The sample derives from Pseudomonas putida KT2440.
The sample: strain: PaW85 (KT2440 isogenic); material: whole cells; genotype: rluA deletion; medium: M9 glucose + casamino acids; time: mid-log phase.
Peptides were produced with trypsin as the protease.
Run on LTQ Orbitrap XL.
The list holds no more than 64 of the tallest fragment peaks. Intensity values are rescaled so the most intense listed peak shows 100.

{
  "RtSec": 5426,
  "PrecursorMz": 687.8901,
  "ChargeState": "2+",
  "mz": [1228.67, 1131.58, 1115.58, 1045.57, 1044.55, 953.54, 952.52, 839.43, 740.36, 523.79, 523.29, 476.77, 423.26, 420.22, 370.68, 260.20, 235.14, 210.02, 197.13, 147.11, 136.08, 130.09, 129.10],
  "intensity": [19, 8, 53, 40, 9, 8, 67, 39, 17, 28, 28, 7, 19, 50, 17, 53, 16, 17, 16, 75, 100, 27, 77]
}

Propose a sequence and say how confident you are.
RTEQPQVIYLK [almost certain]

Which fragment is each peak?
129.10 -> y1-H2O, 130.09 -> y1-NH3, 136.08 -> Imm-Y, 147.11 -> y1, 260.20 -> y2, 370.68 -> b6^2+, 420.22 -> b7^2+, 423.26 -> y3, 476.77 -> b8^2+, 740.36 -> b6, 839.43 -> b7, 952.52 -> b8, 1115.58 -> b9, 1228.67 -> b10

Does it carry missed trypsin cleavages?
1 left uncut: after R1.